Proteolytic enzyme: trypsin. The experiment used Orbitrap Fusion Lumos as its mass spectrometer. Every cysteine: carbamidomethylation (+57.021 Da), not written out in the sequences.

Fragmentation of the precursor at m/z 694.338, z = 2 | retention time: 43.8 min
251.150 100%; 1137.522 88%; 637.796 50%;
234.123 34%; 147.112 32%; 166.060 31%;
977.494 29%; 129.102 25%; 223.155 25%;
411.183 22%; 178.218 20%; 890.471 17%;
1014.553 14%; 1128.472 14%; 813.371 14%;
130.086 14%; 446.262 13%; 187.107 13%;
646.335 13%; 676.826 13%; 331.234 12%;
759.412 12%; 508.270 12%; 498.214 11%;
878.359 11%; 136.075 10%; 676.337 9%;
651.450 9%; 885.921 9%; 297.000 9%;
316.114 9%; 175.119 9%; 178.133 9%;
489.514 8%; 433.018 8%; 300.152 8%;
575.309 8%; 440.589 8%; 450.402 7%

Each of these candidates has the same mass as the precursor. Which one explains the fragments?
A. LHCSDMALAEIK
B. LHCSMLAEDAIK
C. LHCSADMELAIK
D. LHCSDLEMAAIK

B fits best. Matched b and y ions by option: 9 for A, 15 for B, 10 for C and 10 for D.

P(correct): 99%
Marked peaks: 147.11 = y1+ | 331.23 = y3+ | 446.26 = y4+ | 575.31 = y5+ | 646.34 = y6+ | 759.41 = y7+ | 890.47 = y8+ | 977.49 = y9+ | 1137.52 = y10+ | 637.80 = y11++ | 251.15 = b2+ | 411.18 = b3+ | 498.21 = b4+ | 813.37 = b7+ | 1128.47 = b10+ | 129.10 = y1-H2O+ | 130.09 = y1-NH3+ | 223.16 = a2+ | 300.15 = int. DAI | 316.11 = int. AED